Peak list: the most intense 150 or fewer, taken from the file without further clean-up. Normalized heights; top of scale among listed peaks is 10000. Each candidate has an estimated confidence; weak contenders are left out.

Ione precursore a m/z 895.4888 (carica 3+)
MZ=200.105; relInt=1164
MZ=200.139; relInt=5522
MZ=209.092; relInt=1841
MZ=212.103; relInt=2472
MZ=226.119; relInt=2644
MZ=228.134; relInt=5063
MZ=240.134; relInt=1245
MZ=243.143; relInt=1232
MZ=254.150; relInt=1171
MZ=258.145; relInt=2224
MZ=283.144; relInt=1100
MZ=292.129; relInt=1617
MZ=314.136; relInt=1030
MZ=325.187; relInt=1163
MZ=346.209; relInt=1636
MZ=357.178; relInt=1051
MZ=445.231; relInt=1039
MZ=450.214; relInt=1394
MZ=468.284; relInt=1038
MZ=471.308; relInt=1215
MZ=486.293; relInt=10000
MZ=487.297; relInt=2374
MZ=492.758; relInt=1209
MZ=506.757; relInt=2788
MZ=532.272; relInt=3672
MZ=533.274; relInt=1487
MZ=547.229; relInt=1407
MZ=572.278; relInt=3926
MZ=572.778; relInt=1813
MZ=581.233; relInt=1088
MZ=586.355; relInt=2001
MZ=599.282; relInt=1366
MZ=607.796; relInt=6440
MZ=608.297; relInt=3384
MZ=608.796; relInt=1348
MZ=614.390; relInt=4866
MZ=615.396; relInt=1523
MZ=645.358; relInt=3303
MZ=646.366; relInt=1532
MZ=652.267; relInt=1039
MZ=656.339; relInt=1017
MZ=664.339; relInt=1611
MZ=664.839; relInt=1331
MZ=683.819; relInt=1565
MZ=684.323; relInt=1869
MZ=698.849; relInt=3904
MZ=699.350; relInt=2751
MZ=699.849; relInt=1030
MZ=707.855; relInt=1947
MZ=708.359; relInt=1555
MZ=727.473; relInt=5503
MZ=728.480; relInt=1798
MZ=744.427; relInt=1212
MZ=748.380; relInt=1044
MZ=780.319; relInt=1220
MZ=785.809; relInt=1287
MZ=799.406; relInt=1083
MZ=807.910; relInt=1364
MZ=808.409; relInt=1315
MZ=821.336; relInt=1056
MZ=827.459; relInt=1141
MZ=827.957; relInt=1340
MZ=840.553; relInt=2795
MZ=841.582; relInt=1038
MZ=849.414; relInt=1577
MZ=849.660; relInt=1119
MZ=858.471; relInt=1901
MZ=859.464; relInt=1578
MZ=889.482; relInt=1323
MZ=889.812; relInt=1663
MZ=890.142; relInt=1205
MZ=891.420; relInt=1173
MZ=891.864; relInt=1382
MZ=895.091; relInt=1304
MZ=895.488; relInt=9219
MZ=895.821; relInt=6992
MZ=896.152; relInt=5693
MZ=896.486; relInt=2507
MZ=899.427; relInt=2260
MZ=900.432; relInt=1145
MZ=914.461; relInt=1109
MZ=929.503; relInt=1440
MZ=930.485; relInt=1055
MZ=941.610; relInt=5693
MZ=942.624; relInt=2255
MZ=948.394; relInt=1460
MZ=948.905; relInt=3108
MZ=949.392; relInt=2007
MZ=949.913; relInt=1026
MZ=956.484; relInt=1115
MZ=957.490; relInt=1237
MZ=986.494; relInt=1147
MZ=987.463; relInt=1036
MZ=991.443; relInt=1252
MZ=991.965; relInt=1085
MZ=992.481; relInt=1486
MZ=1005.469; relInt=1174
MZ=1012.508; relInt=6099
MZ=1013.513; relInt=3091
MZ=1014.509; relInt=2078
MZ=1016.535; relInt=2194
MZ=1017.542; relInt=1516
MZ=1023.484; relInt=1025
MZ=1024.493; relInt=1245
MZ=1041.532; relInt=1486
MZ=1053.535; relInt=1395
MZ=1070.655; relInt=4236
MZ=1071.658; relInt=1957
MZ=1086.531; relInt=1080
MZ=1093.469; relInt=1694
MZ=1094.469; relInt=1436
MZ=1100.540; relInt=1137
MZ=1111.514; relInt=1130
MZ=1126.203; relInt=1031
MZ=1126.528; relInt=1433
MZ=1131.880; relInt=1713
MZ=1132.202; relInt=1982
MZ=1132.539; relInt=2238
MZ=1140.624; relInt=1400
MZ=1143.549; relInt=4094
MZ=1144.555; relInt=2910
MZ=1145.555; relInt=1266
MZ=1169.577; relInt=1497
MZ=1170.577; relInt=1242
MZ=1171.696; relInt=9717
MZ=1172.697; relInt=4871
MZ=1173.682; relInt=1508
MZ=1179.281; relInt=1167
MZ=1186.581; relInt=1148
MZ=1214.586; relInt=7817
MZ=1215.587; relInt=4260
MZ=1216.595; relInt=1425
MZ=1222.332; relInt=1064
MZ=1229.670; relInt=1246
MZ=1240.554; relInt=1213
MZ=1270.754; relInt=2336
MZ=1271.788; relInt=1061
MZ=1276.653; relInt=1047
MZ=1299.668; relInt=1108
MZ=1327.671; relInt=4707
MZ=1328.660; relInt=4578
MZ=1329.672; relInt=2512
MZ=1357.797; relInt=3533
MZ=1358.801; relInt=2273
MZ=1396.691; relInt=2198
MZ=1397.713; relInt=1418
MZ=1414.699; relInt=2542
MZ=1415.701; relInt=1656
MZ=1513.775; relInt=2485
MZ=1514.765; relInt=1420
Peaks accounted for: a2 200.139; b2 228.134; y2-H2O 258.145; b3 357.178; int(TETL) 445.231; b7^2 450.214; y4-H2O 468.284; y8^2 471.308; y4 486.293; y4+i 487.297; b8^2 506.757; b9^2 572.278; b9^2+i 572.778; y10^2 586.355; b10-NH3^2 599.282; b10^2 607.796; b10^2+i 608.297; b10^2+2i 608.796; y5 614.390; y5+i 615.396; b11^2 664.339; b11^2+i 664.839; b12-H2O^2 698.849; b12-H2O^2+i 699.350; b12-H2O^2+2i 699.849; b12^2 707.855; b12^2+i 708.359; y6 727.473; y6+i 728.480; b13-H2O^2 748.380; b14-NH3^2 799.406; b14^2 807.910; b14^2+i 808.409; y7 840.553; precursor-H2O^3 889.482; precursor-H2O^3+i 889.812; precursor-H2O^3+2i 890.142; precursor^3 895.488; precursor^3+i 895.821; precursor^3+2i 896.152; precursor^3+3i 896.486; b7 899.427; b7+i 900.432; y8 941.610; b8 1012.508; b8+i 1013.513; b8+2i 1014.509; y9 1070.655; y9+i 1071.658; b9 1143.549; b9+i 1144.555; b9+2i 1145.555; y10 1171.696; y10+i 1172.697; b10 1214.586; b10+i 1215.587; b10+2i 1216.595; y11 1270.754; a11 1299.668; b11 1327.671; y12 1357.797; y12+i 1358.801; b12-H2O 1396.691; b12 1414.699; b12+i 1415.701; b13 1513.775
Candidate: NLEEQREIMALSVTETLIKPLEK
Estimated confidence: confident
Alternative assignments: none
PTMs: none
Formula: C117H202N30O39S
Theoretical neutral mass: 2683.4466 Da
Intensity explained: 62%
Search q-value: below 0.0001
Protein: Rho GTPase-activating protein 10 (Arhgap10, Q6Y5D8)
Protein positions: 96-118
Species: Mus musculus
Measured neutral mass: 2683.445 Da
Order not shown by the fragments: N1-L2, E4-E7, P20-K23

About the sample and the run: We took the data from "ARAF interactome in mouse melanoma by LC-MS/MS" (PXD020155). The material is from Mus musculus. Experimental condition: strain: NRAS-mutated mouse melanoma cells; material: cultured melanoma cells; medium: HAM F-12 with 10% fetal bovine serum; extract: anti-ARAF immunoprecipitation, on-bead tryptic digest. Protein cleavage by trypsin. The spectra come from Q Exactive HF-X, and fragmentation was by HCD.